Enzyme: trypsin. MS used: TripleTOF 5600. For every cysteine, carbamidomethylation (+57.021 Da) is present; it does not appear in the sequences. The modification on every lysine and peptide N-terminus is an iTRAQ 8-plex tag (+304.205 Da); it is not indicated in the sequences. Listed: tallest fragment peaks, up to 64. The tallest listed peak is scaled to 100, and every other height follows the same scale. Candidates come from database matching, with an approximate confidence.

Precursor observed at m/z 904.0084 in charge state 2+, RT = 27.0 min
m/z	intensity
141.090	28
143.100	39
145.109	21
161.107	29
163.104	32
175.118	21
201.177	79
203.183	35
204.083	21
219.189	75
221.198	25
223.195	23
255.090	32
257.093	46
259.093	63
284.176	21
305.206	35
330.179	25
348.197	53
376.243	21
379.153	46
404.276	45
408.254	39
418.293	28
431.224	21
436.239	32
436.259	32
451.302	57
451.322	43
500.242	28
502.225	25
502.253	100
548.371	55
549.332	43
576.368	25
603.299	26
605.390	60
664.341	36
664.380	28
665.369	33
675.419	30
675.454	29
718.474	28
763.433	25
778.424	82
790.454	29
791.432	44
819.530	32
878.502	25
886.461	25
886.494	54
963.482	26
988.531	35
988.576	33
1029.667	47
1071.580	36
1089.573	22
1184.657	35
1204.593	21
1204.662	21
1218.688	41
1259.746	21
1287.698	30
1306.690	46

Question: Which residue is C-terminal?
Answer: Residue: lysine (K).

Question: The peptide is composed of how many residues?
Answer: Length: 11 residues.

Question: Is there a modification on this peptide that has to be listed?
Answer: No.

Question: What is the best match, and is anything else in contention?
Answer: MIDNPLTLGPK
Confidence: very high, 99%

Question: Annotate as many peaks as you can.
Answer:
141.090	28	none
143.100	39	none
145.109	21	none
161.107	29	none
163.104	32	none
175.118	21	none
201.177	79	none
203.183	35	none
204.083	21	none
219.189	75	none
221.198	25	none
223.195	23	none
255.090	32	none
257.093	46	none
259.093	63	none
284.176	21	none
305.206	35	none
330.179	25	none
348.197	53	none
376.243	21	none
379.153	46	none
404.276	45	none
408.254	39	a1
418.293	28	none
431.224	21	none
436.239	32	none
436.259	32	b1
451.302	57	none
451.322	43	y1
500.242	28	none
502.225	25	none
502.253	100	none
548.371	55	y2
549.332	43	b2
576.368	25	none
603.299	26	none
605.390	60	y3
664.341	36	none
664.380	28	none
665.369	33	none
675.419	30	none
675.454	29	none
718.474	28	y4
763.433	25	none
778.424	82	none
790.454	29	none
791.432	44	none
819.530	32	y5
878.502	25	none
886.461	25	none
886.494	54	none
963.482	26	none
988.531	35	b6
988.576	33	none
1029.667	47	y7
1071.580	36	b7-H2O
1089.573	22	b7
1184.657	35	b8-H2O
1204.593	21	none
1204.662	21	none
1218.688	41	none
1259.746	21	none
1287.698	30	none
1306.690	46	none

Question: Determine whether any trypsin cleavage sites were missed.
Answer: Zero missed sites.